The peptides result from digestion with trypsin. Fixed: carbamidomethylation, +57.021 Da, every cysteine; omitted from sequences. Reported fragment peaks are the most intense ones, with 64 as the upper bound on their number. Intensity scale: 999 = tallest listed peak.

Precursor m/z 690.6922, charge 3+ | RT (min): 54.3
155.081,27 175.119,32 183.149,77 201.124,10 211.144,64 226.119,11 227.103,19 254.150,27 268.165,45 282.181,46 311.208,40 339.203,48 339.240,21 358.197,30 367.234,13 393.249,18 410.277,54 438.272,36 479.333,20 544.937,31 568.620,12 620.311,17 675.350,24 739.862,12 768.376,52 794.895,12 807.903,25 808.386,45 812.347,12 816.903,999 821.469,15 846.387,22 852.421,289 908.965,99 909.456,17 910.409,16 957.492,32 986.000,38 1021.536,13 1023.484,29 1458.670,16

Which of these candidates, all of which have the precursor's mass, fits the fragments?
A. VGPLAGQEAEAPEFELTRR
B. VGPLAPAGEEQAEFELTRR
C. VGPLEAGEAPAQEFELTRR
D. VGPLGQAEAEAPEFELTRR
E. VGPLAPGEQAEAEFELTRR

Answer: E (VGPLAPGEQAEAEFELTRR). Totals of matched b and y ions: 10 for A, 12 for B, 8 for C, 8 for D and 14 for E.

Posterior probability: 99%
What each peak is: GP internal (155.081) | y1 (175.119) | PL-CO internal (183.149) | PL internal (211.144) | APG internal (226.119) | b3 (254.150) | GPL internal (268.165) | PLA internal (282.181) | GPLA internal (339.203) | a4 (339.240) | b4 (367.234) | a5 (410.277) | b5 (438.272) | y11++ (675.350) | y12++ (739.862) | y13++ (768.376) | y14-H2O++ (807.903) | y14-NH3++ (808.386) | y14++ (816.903) | y6 (821.469) | y15++ (852.421) | y16++ (908.965) | y17++ (957.492) | y18++ (986.000) | y8 (1021.536)